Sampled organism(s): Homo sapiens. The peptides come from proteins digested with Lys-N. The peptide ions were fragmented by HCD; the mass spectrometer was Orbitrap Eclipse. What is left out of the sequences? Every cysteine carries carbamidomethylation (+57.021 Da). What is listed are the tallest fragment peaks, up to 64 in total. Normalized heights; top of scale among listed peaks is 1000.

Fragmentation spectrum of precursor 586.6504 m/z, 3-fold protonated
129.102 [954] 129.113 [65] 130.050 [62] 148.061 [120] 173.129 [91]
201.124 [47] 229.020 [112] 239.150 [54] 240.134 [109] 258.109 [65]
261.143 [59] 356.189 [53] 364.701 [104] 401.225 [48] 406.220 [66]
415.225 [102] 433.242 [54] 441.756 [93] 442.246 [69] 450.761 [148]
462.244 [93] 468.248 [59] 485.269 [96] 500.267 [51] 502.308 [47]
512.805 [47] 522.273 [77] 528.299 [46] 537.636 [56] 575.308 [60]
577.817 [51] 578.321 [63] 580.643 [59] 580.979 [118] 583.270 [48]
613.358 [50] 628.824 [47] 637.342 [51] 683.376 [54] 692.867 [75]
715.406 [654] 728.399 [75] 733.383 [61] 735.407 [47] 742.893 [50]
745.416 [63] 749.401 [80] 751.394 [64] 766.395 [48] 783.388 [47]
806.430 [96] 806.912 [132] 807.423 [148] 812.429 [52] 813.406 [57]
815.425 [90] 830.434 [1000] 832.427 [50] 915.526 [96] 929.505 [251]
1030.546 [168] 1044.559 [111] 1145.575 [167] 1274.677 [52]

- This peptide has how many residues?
  Residue count: 15.

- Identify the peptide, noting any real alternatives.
  KQEVKDTVDGQRILE [0.99]

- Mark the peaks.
  y7	830.434
y6	715.406
y8	929.505
y9	1030.546
y10	1145.575
y14-NH3++	806.912
y1	148.061
precursor-NH3+++	580.979
b2-NH3	240.134
b6++	364.701
b7++	415.225
y14-H2O++	806.430
b4	485.269
int(TV-CO)	173.129
y14++	815.425
b13++	749.401
b9++	522.273
b12++	692.867
b6	728.399
b7-H2O++	406.220
int(QE)	258.109
imm(R)	129.113
y13++	751.394
y1-H2O	130.050
y2	261.143
b4-NH3	468.248
precursor-H2O+++	580.643
y7-NH3	813.406
b2-H2O	239.150
b6-NH3++	356.189
b7-NH3	812.429
y11++	637.342
b5	613.358
y13-NH3++	742.893
int(TV)	201.124
y11-NH3++	628.824

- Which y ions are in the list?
  y1, y2, y6, y7, y8, y9, y10, y11, y13 and y14.

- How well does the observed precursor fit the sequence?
  The theoretical m/z is 586.6513, which gives an error of -1.5 ppm.